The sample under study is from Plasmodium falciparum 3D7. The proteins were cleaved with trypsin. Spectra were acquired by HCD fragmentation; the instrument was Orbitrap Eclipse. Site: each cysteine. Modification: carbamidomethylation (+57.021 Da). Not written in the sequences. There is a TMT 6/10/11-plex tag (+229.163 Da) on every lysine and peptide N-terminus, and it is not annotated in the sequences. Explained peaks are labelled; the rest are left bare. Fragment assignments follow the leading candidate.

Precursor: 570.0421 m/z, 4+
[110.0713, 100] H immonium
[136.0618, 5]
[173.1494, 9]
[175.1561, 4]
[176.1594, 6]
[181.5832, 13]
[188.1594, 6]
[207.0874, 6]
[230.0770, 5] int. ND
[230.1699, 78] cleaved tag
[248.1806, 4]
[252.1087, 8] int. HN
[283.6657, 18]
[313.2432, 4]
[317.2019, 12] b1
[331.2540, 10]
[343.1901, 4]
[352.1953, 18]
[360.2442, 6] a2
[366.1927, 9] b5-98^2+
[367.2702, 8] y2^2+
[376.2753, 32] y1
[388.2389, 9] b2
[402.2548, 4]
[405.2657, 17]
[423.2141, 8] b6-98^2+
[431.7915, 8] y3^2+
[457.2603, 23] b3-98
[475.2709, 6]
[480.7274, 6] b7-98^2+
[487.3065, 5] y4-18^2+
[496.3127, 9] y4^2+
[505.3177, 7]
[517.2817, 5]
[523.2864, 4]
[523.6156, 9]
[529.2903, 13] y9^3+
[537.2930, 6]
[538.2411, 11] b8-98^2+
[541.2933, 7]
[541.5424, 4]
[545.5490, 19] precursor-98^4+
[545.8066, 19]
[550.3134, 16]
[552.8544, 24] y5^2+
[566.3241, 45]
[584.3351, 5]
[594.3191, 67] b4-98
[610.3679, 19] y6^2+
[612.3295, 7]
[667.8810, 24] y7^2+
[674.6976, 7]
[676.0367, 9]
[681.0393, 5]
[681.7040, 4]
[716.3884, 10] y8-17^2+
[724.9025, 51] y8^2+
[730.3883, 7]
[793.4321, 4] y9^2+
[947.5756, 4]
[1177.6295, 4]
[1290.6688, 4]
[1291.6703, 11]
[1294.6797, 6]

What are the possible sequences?
SAS[+79.9663]HHNDDLEEKK - confident, 99%